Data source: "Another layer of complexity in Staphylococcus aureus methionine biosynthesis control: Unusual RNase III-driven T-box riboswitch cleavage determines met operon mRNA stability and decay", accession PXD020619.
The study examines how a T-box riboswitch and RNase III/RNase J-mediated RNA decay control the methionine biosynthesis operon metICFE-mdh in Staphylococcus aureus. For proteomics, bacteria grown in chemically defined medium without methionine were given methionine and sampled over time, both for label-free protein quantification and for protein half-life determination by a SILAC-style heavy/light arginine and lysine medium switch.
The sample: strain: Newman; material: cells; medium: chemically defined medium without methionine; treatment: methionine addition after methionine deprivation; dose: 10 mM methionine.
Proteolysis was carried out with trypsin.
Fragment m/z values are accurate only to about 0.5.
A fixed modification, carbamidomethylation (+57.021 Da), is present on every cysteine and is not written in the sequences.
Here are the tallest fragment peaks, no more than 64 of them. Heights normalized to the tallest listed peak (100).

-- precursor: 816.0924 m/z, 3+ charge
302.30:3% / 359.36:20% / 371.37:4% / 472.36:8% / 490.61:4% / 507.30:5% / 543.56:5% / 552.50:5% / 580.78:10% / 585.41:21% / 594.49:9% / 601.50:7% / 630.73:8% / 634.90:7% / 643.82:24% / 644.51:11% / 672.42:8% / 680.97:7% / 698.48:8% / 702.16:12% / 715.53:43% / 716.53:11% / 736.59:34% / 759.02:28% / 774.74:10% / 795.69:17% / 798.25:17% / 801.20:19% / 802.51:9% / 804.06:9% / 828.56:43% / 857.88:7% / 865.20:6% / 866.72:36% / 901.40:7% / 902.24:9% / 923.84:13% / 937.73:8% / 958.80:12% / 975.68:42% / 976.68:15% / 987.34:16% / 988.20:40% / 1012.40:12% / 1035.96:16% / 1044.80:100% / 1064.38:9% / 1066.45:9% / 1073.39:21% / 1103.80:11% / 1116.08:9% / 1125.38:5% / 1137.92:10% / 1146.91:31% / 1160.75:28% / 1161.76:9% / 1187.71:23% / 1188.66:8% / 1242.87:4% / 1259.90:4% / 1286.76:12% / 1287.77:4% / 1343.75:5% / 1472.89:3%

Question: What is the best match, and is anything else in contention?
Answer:
1) AGLLAHPNYSYVGQFLNELGFK(+8.01): 99%

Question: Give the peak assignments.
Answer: 302.30: y2+, 359.36: y3+, 472.36: y4+, 601.50: y5+, 715.53: y6+, 828.56: y7+, 975.68: y8+, 1103.80: y9+, 552.50: y9++, 1160.75: y10+, 1259.90: y11+, 630.73: y11++, 937.73: b9+, 1187.71: b11+, 594.49: b11++, 1286.76: b12+, 643.82: b12++, 1343.75: b13+, 672.42: b13++, 736.59: b14++, 866.72: b16++, 923.84: b17++, 988.20: b18++, 1044.80: b19++, 1073.39: b20++, 1146.91: b21++, 1242.87: y11-NH3+, 585.41: b11-H2O++, 634.90: b12-H2O++, 801.20: b15-H2O++, 1064.38: b20-H2O++, 1137.92: b21-H2O++, 716.53: y6+ 13C, 976.68: y8+ 13C, 1161.76: y10+ 13C, 1188.66: b11+ 13C, 1287.77: b12+ 13C

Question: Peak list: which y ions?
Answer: y2, y3, y4, y5, y6, y7, y8, y9, y10 and y11.

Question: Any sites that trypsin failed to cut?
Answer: Zero missed sites.